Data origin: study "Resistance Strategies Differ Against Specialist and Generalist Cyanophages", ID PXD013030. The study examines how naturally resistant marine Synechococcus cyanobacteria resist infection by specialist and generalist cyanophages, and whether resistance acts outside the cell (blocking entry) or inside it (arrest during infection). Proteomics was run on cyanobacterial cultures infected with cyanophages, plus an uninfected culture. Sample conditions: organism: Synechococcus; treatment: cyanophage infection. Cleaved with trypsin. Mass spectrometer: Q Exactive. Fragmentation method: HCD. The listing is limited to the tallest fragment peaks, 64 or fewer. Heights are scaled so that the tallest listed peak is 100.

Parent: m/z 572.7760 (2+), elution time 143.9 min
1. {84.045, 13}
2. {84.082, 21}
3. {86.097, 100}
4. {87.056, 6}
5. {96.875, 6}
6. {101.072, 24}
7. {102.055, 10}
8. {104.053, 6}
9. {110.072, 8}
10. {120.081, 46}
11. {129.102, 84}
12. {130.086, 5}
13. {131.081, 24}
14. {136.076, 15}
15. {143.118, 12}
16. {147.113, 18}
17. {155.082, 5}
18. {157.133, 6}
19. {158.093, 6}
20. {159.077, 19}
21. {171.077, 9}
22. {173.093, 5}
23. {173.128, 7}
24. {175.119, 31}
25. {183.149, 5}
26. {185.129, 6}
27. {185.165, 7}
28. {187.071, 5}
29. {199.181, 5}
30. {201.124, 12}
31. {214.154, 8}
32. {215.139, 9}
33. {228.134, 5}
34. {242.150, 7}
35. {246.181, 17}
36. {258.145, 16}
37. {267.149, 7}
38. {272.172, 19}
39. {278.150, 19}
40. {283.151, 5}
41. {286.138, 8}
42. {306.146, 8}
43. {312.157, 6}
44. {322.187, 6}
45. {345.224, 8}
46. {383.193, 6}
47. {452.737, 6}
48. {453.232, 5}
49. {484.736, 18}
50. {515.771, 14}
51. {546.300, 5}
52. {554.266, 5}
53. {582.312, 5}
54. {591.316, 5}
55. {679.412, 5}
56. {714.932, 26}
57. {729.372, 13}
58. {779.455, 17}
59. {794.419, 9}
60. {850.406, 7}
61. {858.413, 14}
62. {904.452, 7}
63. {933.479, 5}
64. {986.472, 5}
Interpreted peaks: 175.119 [y1 +R] | 322.187 [y2 +F] | 582.312 [y4 +M[+15.9949]I] | 729.372 [y5 +F] | 858.413 [y6 +E] | 986.472 [y7 +Q] | 159.077 [b2 +SA] | 158.093 [y1-NH3] | 794.419 [y6-CH4SO] | 484.736 [y7-H2O^2] | 131.081 [a2] | 84.045 [imm E-H2O] | 86.097 [imm L/I] | 101.072 [imm Q] | 102.055 [imm E] | 104.053 [imm M] | 120.081 [imm F]
Ranking:
1. SAQEFM[+15.9949]IFR - near certain, 99%
Matched intensity: 41%; Backbone bonds with an ion: 6 of 8; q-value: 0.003; Peptide ends: one end was not made by the enzyme; Order not shown by the fragments: S1-A2, M6-I7